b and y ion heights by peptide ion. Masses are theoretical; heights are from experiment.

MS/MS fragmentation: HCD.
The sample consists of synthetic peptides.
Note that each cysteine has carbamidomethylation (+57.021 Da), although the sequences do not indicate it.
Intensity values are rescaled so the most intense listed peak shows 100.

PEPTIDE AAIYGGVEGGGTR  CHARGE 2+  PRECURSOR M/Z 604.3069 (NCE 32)
143.08	7	b2
175.12	3	y1
256.17	26	b3
390.21	3	y4
419.23	1	b4
447.23	17	y5
476.73	6	y10(2+)
533.27	2	b6
576.27	23	y6
675.34	7	y7
732.36	27	y8
789.38	100	y9
952.45	84	y10
1065.53	6	y11

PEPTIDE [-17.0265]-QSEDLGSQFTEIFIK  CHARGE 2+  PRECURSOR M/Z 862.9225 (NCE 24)
147.11	21	y1
199.07	1	b2
260.20	16	y2
328.11	5	b3
407.27	42	y3
443.14	100	b4
520.35	11	y4
556.22	33	b5
613.25	27	b6
641.86	8	y11(2+)
649.39	10	y5
699.37	2	y12(2+)
700.28	10	b7
750.44	18	y6
828.34	3	b8
897.51	30	y7
975.41	15	b9
1025.57	18	y8
1076.45	4	b10
1112.60	21	y9
1169.62	84	y10
1205.50	3	b11
1282.70	3	y11
1318.58	5	b12
1465.65	1	b13

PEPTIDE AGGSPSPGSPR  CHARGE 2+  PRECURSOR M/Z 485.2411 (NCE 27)
129.07	6	b2
186.09	7	b3
257.14	10	y5(2+)
272.17	5	y2
273.12	24	b4
300.66	2	y6(2+)
349.19	59	y7(2+)
359.20	1	y3
370.17	2	b5
392.70	9	y8(2+)
416.23	2	y4
449.72	2	y10(2+)
457.20	4	b6
513.28	42	y5
600.31	13	y6
697.36	100	y7
784.39	2	y8
841.42	5	y9
898.44	1	y10